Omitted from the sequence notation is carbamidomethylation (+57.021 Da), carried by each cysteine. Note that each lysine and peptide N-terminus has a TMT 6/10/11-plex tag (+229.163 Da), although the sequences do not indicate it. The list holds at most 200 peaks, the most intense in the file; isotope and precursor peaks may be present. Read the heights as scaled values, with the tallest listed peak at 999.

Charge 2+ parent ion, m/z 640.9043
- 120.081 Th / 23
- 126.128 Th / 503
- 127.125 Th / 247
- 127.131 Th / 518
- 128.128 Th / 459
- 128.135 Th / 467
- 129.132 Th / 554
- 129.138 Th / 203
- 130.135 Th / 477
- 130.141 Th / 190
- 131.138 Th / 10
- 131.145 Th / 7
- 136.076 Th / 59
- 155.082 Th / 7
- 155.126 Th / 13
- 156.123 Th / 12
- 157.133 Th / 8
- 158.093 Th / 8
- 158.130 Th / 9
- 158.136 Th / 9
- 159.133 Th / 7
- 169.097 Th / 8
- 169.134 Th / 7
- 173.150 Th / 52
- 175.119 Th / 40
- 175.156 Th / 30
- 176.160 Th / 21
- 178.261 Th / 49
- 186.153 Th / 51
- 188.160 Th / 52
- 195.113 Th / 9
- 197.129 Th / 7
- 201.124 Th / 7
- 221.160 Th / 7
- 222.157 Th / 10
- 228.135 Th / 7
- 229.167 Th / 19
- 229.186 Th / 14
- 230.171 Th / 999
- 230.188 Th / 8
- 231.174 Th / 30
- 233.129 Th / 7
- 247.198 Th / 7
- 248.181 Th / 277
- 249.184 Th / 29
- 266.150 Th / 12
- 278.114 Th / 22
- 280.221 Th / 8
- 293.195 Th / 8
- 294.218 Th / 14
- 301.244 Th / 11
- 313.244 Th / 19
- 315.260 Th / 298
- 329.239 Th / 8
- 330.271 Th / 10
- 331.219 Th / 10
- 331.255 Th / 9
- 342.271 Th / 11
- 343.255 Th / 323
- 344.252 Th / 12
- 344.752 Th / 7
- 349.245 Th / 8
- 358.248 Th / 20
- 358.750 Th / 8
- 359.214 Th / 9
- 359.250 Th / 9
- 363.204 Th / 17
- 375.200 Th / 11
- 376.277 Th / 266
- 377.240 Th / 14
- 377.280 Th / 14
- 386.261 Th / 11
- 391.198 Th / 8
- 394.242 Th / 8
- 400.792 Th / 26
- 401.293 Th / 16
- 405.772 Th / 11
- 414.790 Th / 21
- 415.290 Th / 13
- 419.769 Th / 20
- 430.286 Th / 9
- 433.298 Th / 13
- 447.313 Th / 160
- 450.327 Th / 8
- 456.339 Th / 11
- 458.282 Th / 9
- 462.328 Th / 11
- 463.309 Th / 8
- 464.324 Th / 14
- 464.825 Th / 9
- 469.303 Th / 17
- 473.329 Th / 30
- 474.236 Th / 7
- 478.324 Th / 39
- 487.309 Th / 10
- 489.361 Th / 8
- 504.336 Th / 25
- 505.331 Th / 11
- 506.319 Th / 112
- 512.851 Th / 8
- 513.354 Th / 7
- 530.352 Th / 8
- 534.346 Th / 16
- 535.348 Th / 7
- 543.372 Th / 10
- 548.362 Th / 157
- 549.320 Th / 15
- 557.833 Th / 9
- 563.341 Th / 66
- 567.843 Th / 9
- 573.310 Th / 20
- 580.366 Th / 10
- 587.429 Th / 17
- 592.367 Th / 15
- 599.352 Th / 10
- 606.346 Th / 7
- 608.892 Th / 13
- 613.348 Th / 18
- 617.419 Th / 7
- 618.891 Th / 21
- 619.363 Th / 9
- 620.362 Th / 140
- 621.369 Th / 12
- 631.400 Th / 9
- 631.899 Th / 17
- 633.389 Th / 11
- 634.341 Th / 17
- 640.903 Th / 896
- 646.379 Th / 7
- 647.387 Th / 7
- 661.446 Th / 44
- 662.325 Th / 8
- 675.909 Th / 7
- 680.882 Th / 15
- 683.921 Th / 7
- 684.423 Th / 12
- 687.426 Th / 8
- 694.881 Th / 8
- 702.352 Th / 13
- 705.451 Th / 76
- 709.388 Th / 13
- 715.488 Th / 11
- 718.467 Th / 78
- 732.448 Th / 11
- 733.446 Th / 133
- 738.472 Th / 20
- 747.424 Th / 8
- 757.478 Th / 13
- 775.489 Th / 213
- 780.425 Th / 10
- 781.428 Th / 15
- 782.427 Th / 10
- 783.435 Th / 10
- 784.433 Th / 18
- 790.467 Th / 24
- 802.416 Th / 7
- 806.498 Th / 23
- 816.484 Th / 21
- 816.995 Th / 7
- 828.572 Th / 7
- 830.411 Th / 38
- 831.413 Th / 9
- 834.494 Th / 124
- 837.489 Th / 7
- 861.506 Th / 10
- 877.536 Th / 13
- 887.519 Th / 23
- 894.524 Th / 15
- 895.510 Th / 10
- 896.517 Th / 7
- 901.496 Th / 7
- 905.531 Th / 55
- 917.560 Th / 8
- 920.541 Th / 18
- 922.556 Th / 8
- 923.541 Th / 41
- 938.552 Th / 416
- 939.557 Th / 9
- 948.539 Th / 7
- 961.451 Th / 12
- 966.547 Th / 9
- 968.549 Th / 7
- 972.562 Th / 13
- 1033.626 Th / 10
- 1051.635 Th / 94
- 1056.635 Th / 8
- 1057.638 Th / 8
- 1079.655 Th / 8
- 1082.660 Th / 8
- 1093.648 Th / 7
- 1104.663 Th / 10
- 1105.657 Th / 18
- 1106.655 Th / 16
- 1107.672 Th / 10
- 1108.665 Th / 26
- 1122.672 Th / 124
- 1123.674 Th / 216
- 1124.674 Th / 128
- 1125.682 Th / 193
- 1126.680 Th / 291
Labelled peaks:
376.277 → y1
447.313 → y2
548.362 → y3
661.446 → y4
718.467 → y5
775.489 → y6
938.552 → y7
343.255 → b1
506.319 → b2
563.341 → b3
620.362 → b4
733.446 → b5
834.494 → b6
905.531 → b7
430.286 → y2-NH3
530.352 → y3-H2O
757.478 → y6-H2O
920.541 → y7-H2O
816.484 → b6-H2O
887.519 → b7-H2O
315.260 → a1
478.324 → a2
592.367 → a4
705.451 → a5
806.498 → a6
877.536 → a7
631.899 → parent-H2O^2
640.903 → parent^2
228.135 → GGL internal
278.114 → YGG internal
391.198 → YGGL internal
136.076 → Imm-Y
230.171 → tag ion
126.128 → tag reporter
127.125 → tag reporter
127.131 → tag reporter
128.128 → tag reporter
128.135 → tag reporter
129.132 → tag reporter
129.138 → tag reporter
130.135 → tag reporter
130.141 → tag reporter
131.138 → tag reporter
131.145 → tag reporter
231.174 → tag ion isotope
377.280 → y1 isotope
621.369 → b4 isotope
939.557 → y7 isotope
Candidates: {"IYGGLTAK": "99%"}
PTMs: only the fixed ones; Molecular formula: C54[13C]8H103N11[15N]2O15; Calculated mass: 1279.7906 Da; Intensity explained: 72%; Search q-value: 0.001; Measured neutral mass: 1279.794 Da; Order not fixed by the main ion series: none

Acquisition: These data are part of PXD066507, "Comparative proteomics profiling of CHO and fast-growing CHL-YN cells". The sample comes from Cricetulus griseus. The study compares the proteomes of antibody-producing Chinese hamster lung (CHL-YN) cells, antibody-producing CHO-K1 cells and Chinese hamster lung tissue. The aim is to find which features of the fast-growing CHL-YN host come from the tissue and which are unique to the cell line. Biological triplicates of each group were TMT10plex-labelled, pooled and fractionated into 24 fractions, so each run holds all groups. Recorded for this sample: tmt channels: CHO-K1-IgG cells, CHL-YN-IgG cells, lung tissue (triplicates); fraction: 24. Protein cleavage by trypsin. The instrument in this experiment was Orbitrap Fusion Lumos; ions were fragmented by HCD.